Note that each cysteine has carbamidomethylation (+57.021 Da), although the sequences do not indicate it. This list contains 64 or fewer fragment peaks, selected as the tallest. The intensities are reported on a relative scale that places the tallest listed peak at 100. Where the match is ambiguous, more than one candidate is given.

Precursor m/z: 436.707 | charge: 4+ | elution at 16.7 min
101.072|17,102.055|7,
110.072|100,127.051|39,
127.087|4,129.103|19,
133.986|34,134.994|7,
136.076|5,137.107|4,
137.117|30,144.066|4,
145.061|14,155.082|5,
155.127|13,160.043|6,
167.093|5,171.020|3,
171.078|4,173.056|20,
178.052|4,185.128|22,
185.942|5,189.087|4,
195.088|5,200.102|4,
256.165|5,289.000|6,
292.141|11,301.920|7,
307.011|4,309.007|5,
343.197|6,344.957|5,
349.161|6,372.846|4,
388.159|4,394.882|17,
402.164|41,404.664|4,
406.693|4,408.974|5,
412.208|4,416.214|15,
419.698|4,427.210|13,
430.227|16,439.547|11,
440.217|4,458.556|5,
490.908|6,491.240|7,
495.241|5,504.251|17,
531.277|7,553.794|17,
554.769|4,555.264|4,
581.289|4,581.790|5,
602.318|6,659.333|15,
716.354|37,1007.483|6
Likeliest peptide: GDTPGHATPGHGGATSSAR[Label:13C(6)15N(4)]
Reliability: 0.99
Other possibilities: n/a
PTMs: a heavy SILAC label on R19 | Explained intensity: 51% | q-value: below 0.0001 | Protein: Splicing factor 3B subunit 1 (SF3B1, O75533) | Location: 271-289 | Order not shown by the fragments: G1-D2, H6-A7, P9-G10
Fragment annotation:
mz,ion
110.07,immonium H
716.35,y8+
185.13,y1+
173.06,b2+
504.25,y11++
430.23,y4+
659.33,y7+
145.06,a2+
427.21,y9++
439.55,y14+++
292.14,PGH internal
531.28,y5+
491.24,y16+++ iso1
343.20,y3+
1007.48,y11+
349.16,PGHG internal
490.91,y16+++
602.32,y6+
458.56,y15+++
155.08,PG internal
167.09,GH-CO internal
195.09,GH internal
495.24,y11-H2O++
581.79,y13-H2O++ iso1
256.17,y2+
554.77,y12++
127.09,PG-CO internal
581.29,y13-H2O++
189.09,TS internal
171.08,TS-H2O internal

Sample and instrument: The sample: organism: Homo sapiens; hepatitis C virus; strain: Huh7.5; material: cell lysate streptavidin pull-down; extract: biotinylated proteins, streptavidin enrichment, in-gel trypsin digest. The peptides come from proteins digested with trypsin. Instrument = Q Exactive; fragmentation = HCD.